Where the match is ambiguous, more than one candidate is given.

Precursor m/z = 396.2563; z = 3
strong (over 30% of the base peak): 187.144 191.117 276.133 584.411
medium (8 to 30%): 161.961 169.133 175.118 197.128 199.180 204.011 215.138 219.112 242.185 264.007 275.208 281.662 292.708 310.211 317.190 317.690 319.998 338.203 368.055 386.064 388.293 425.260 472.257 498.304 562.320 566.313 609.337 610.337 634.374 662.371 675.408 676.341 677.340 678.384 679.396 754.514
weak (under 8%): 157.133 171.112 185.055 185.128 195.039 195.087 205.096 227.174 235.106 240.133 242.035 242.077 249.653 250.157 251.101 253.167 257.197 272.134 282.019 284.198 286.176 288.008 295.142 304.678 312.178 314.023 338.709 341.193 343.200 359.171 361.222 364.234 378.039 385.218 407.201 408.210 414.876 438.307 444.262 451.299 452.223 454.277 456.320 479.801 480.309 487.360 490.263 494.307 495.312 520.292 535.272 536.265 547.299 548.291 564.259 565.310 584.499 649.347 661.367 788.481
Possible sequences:
1. TLAFGIPVLKK | 99%
Mods: none | Chemical formula: C58H99N13O13 | Monoisotopic mass: 1185.7485 Da | Error: -1.2 ppm | Explained intensity: 35% | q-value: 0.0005
Fragment ions:
m/z 275.208: y2
m/z 388.293: y3
m/z 487.360: y4
m/z 584.411: y5
m/z 292.708: y5²⁺
m/z 754.514: y7
m/z 451.299: y8²⁺
m/z 215.138: b2
m/z 286.176: b3
m/z 490.263: b5
m/z 257.197: y2-H2O
m/z 284.198: y5-NH3²⁺
m/z 197.128: b2-H2O
m/z 472.257: b5-H2O
m/z 187.144: a2
m/z 276.133: AFG internal
m/z 310.211: IPV internal
m/z 438.307: PVLK internal

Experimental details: The sample material stems from Nicotiana benthamiana. The sample: material: leaf. Enzyme: trypsin. Acquisition details: instrument Q Exactive, fragmentation HCD.